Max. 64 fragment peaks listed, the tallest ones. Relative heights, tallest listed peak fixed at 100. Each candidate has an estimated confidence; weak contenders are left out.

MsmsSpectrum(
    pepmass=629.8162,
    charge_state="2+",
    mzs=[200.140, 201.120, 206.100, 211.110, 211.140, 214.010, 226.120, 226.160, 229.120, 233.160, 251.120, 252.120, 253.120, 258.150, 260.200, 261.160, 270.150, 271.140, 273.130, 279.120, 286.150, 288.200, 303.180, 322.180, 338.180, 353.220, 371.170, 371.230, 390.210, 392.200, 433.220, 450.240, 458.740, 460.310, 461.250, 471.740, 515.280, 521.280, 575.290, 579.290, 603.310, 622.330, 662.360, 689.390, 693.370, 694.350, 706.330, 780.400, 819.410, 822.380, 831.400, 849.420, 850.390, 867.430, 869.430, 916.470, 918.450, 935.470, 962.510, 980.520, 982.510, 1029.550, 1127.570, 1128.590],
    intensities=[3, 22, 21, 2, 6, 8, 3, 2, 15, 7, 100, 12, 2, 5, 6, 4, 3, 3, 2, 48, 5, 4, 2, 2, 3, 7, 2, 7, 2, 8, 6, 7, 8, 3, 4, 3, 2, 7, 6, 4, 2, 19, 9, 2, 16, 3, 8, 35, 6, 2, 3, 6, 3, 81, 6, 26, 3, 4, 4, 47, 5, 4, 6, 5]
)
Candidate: MFLSSATAFQR
Probability: 0.99
PTMs: none
Calculated mass: 1257.6176 Da
Explained intensity: 61%
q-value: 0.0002
Source protein: Microsomal glutathione S-transferase 1 (Mgst1, P08011)
Position in protein: 28-38
Precursor neutral mass: 1257.618 Da
Termini: one end was not made by the enzyme
Interpreted peaks: 303.180: y2; 450.240: y3; 521.280: y4; 622.330: y5; 693.370: y6; 780.400: y7; 867.430: y8; 980.520: y9; 1127.570: y10; 279.120: b2; 392.200: b3; 286.150: y2-NH3; 433.220: y3-NH3; 338.180: y6-H2O^2; 849.420: y8-H2O; 850.390: y8-NH3; 962.510: y9-H2O; 251.120: a2; 261.160: int(FL)

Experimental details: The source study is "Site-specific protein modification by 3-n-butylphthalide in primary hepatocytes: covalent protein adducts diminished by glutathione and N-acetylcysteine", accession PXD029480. The sample was taken from Rattus norvegicus. Primary rat hepatocyte proteins digested and analysed by LC-MS/MS on a Q Exactive HF-X to identify 3-OH-NBP-modified Cys, Lys and Ser sites. Proteins were subjected to digestion with trypsin. Data were collected on Q Exactive HF-X.